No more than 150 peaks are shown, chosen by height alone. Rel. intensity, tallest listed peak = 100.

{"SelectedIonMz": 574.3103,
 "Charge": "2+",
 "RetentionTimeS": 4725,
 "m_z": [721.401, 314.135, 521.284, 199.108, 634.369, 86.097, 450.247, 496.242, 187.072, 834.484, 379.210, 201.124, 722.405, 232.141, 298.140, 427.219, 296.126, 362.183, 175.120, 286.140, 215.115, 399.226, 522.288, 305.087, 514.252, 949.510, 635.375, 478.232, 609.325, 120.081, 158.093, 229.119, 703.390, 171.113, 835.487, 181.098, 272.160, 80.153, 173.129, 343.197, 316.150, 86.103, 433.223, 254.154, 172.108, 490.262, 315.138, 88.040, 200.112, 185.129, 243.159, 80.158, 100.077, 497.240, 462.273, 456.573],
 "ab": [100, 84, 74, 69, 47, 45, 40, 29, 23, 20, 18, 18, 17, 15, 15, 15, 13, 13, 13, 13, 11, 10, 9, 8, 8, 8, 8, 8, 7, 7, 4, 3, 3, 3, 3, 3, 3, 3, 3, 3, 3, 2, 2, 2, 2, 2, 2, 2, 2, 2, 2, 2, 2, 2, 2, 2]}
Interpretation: [Formyl]-VADLSLAAFGR [90%]
Elemental formula: C51H82N14O16
Calculated mass: 1146.6033 Da
Cleavages seen: 9 of 10
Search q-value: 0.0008
Source protein: Adenosylhomocysteinase (SMACR_03032, A0A8S8ZTV9)
Residues: 10-20
Protein's organism: Sordaria macrospora
Measured neutral mass: 1146.606 Da
Stretches of unproven order: V1-A2
Marked peaks: 86.097 immonium L/I | 88.040 immonium D | 100.077 a1 | 120.081 immonium F | 158.093 y1-17 | 171.113 a2 | 173.129 internal LS-28 | 175.120 y1 | 181.098 b2-18 | 185.129 internal LA | 187.072 internal AD | 199.108 b2 | 200.112 b2 iso1 | 201.124 internal LS | 215.115 y2-17 | 229.119 internal DL | 232.141 y2 | 272.160 internal SLA | 286.140 a3 | 296.126 b3-18 | 298.140 internal DLS-18 | 314.135 b3 | 315.138 b3 iso1 | 316.150 internal DLS | 343.197 internal SLAA | 362.183 y3-17 | 379.210 y3 | 399.226 a4 | 427.219 b4 | 433.223 y4-17 | 450.247 y4 | 496.242 b5-18 | 514.252 b5 | 521.284 y5 | 522.288 y5 iso1 | 609.325 b6-18 | 634.369 y6 | 635.375 y6 iso1 | 703.390 y7-18 | 721.401 y7 | 722.405 y7 iso1 | 834.484 y8 | 835.487 y8 iso1 | 949.510 y9

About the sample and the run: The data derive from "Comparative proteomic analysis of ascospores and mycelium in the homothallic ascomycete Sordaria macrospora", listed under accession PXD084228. Derived from Sordaria macrospora. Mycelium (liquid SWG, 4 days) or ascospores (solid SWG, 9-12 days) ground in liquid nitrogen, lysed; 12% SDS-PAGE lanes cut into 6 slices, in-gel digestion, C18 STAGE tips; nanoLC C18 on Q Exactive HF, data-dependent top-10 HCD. Sample details: genotype: wild type; medium: SWG medium. The proteins were cleaved with trypsin. Instrument and fragmentation method: Q Exactive HF, HCD.